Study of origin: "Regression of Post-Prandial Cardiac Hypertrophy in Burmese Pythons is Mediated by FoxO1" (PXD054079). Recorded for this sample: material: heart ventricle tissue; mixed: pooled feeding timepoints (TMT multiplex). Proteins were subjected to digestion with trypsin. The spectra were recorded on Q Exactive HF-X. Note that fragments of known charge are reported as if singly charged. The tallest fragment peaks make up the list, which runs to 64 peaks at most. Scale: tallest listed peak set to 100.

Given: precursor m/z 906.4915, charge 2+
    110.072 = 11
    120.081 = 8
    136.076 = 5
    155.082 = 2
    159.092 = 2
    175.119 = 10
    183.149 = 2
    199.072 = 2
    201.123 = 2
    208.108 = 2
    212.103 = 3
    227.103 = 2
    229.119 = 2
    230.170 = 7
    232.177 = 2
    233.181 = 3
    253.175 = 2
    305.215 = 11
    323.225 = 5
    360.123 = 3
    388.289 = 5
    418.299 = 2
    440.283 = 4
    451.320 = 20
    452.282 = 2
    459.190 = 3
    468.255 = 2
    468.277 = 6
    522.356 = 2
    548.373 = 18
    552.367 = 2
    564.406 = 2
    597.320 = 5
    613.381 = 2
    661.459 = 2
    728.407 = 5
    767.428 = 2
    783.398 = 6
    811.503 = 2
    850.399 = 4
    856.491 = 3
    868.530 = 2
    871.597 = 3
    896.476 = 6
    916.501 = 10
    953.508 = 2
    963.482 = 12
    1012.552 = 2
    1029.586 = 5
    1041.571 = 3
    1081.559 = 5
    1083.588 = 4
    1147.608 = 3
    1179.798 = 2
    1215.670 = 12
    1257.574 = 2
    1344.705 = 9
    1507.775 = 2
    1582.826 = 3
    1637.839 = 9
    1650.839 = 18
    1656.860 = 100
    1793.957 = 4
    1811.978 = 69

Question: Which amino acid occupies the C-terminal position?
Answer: R, arginine.

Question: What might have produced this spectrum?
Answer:
- (+304.21)-YEWIGQIMGAALR, probability 0.99

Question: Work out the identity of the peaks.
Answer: 175.119 y1, 916.501 y9, 1029.586 y10, 1215.670 y11, 1344.705 y12, 468.277 b1, 597.320 b2, 783.398 b3, 896.476 b4, 953.508 b5, 1081.559 b6, 1012.552 y10-NH3, 1507.775 b11-NH3, 440.283 a1, 1811.978 parent, 136.076 imm(Y), 159.092 imm(W), 305.215 tag ion